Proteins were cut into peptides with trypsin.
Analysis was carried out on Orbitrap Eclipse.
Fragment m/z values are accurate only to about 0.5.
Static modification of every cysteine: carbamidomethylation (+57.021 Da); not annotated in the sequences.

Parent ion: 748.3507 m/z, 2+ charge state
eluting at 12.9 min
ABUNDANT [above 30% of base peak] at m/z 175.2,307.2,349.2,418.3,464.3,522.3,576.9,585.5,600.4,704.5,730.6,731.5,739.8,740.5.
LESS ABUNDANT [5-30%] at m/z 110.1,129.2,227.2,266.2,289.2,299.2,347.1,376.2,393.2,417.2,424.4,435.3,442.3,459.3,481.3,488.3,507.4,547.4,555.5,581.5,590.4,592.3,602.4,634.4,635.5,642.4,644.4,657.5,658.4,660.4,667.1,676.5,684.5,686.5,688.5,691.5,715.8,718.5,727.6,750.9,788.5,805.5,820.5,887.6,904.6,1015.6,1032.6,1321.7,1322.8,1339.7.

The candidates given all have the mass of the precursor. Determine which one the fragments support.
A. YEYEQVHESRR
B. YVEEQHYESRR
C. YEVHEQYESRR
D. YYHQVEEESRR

Result: D, YYHQVEEESRR. The b and y ions that match come to 8 for A, 8 for B, 8 for C and 14 for D.

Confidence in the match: almost certain, 99%
Annotated peaks: imm. H 110.1; y1 175.2; a2 299.2; y3 418.3; b3 464.3; y4 547.4; y9^2 585.5; b4 592.3; y10^2 667.1; y5 676.5; b5 691.5; precursor-H2O^2 739.8; y6-NH3 788.5; y6 805.5; b6 820.5; y7 904.6; y8-NH3 1015.6; y8 1032.6; b10 1321.7; b10 13C 1322.8